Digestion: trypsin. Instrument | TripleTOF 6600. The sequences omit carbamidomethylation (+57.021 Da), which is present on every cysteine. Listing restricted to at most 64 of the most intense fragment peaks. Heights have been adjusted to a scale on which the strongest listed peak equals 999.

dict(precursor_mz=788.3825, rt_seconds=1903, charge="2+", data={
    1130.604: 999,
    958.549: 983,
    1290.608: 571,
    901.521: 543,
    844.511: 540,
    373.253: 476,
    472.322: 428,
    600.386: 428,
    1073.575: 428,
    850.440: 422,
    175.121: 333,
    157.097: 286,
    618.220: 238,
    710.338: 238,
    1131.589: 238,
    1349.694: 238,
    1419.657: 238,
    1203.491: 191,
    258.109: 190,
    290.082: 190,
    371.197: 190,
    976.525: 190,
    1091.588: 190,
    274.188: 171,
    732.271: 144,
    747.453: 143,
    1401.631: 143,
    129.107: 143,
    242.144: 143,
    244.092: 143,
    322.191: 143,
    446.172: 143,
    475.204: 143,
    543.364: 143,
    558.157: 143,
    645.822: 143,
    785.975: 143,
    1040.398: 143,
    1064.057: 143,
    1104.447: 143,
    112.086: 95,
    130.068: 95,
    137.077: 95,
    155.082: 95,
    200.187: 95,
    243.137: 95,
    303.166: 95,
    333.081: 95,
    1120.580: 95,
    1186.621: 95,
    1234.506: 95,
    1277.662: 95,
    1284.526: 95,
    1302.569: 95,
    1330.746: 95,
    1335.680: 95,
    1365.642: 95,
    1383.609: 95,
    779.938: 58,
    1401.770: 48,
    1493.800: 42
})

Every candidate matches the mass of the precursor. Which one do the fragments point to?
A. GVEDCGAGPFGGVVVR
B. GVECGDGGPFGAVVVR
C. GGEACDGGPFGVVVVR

B
b and y ions with a match: 15 for A, 24 for B and 9 for C.

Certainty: 99%
Labelled peaks:
- 1130.604: y12
- 958.549: y10
- 1290.608: y13
- 901.521: y9
- 844.511: y8
- 373.253: y3
- 472.322: y4
- 600.386: y6
- 1073.575: y11
- 175.121: y1
- 157.097: b2
- 618.220: b6
- 710.338: y14^2+
- 1419.657: y14
- 1203.491: b13
- 290.082: int(EC)
- 274.188: y2
- 732.271: b8
- 747.453: y7
- 1401.631: b15
- 446.172: b4
- 543.364: y5
- 645.822: y13^2+
- 1104.447: b12
- 112.086: imm(R-NH3)
- 155.082: int(GP)
- 1302.569: b14
- 1383.609: b15-H2O